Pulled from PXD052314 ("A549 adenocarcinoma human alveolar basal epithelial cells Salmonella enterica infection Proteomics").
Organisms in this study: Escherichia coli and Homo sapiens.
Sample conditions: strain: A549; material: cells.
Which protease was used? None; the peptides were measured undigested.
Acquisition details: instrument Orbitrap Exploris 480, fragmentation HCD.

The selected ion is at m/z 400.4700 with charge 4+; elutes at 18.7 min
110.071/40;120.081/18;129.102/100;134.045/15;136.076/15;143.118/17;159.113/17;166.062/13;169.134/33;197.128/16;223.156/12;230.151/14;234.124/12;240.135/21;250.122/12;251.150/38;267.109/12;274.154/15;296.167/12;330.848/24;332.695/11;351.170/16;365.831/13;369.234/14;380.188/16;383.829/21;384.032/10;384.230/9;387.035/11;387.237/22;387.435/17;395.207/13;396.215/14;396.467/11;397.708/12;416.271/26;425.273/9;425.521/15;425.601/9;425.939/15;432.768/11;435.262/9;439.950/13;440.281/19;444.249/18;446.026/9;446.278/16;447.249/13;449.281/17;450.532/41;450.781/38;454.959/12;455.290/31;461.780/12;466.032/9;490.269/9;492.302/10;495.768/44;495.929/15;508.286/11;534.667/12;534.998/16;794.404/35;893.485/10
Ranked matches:
1) LHEKTPVSEKVTKC (confidence 99%)
Theoretical neutral mass: 1597.8498 Da | Backbone bonds with an ion: 7 of 13 | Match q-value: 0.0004 | Measured neutral mass: 1597.851 Da
Explained peaks: 495.768 (y9^2); 110.071 (immonium H); 251.150 (b2); 794.404 (y7); 330.848 (y9^3); 444.249 (internal-VSEK); 351.170 (y3); 495.929 (y13^3); 396.215 (precursor-NH3^4); 395.207 (internal-HEK); 296.167 (b5-H2O^2); 397.708 (y7^2); 250.122 (y2); 223.156 (a2); 396.467 (precursor-NH3^4+i); 508.286 (b4)